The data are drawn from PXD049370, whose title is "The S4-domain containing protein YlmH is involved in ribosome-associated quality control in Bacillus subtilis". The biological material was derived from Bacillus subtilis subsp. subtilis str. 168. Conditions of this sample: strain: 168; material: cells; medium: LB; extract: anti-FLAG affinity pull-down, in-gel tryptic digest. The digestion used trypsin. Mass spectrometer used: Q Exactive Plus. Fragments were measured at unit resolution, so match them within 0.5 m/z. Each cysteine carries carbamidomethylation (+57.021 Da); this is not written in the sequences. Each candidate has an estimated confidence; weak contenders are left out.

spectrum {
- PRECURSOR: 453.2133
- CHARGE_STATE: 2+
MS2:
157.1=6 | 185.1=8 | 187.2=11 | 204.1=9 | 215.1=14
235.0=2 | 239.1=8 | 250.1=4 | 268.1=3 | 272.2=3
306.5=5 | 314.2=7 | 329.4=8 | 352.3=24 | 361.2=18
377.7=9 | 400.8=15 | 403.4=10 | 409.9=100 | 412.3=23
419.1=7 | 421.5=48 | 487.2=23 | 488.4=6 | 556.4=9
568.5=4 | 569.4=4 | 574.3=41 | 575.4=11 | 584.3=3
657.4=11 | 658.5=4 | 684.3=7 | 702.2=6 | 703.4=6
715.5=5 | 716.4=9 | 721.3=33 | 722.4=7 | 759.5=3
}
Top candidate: SPM[+15.9949]SPWGK (near certain)
Formula: C40H60N10O12S
Precursor error: +0.8 ppm
Share of listed intensity explained: 64%
Backbone bonds with an ion: 5 of 7
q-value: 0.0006
From protein: Large ribosomal subunit protein uL2 (rplB, P42919)
Residues: 245-252
Residues the ladder does not order: P5-W6, G7-K8
Fragment ions:
m/z 157.1: a(2)
m/z 185.1: b(2)
m/z 204.1: y(2)
m/z 314.2: b(3)-18
m/z 352.3: y(6)-18(2+)
m/z 361.2: y(6)(2+)
m/z 400.8: y(7)-18(2+)
m/z 409.9: y(7)(2+)
m/z 419.1: b(4)
m/z 487.2: y(4)
m/z 488.4: y(4) M+1
m/z 556.4: y(5)-18
m/z 574.3: y(5)
m/z 575.4: y(5) M+1
m/z 684.3: b(6)-18
m/z 702.2: b(6)
m/z 703.4: y(6)-18
m/z 721.3: y(6)
m/z 722.4: y(6) M+1